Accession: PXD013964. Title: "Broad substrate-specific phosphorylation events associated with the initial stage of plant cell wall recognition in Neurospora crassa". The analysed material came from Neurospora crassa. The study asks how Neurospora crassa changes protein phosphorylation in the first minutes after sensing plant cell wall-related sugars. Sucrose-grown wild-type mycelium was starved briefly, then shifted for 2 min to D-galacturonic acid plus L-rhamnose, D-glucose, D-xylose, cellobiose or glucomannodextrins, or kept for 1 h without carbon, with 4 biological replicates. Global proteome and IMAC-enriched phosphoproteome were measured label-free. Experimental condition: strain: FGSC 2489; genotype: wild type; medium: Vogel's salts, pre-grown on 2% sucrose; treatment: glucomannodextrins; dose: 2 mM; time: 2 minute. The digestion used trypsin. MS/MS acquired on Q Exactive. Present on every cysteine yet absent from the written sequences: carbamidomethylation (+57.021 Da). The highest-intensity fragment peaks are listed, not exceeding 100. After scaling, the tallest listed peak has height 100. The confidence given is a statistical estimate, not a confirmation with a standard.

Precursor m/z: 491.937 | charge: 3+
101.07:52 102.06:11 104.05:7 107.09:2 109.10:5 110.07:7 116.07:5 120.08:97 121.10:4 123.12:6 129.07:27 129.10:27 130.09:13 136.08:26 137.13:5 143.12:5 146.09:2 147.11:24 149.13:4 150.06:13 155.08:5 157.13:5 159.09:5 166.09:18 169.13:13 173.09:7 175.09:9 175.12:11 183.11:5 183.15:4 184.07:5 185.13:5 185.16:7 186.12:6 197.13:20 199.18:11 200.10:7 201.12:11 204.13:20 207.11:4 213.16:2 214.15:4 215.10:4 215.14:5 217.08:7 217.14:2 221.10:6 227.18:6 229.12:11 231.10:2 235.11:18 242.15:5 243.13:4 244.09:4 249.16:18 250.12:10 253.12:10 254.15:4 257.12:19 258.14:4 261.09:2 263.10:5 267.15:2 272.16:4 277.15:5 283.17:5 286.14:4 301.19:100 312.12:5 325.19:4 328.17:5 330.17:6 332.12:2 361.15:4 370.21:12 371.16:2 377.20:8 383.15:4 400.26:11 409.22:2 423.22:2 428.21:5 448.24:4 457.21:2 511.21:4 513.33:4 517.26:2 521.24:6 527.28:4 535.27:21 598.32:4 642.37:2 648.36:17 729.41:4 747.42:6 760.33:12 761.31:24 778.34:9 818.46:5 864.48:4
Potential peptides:
1. GAQLIDFSELVPGK | 99%
Modified residues: none
Calculated mass: 1472.7875 Da
Backbone bonds with an ion: 9 of 13
From protein: arginine--tRNA ligase (NCU08195, Q7S3P2)
Identified fragments:
a2	101.07
imm. E	102.06
imm. F	120.08
b2	129.07
y1-H2O	129.10
y1-NH3	130.09
y1	147.11
y2-H2O	186.12
y2	204.13
int. VPG	254.15
b3	257.12
y3-H2O	283.17
y3	301.19
int. SEL	330.17
b4	370.21
y4	400.26
b6	598.32
y7	729.41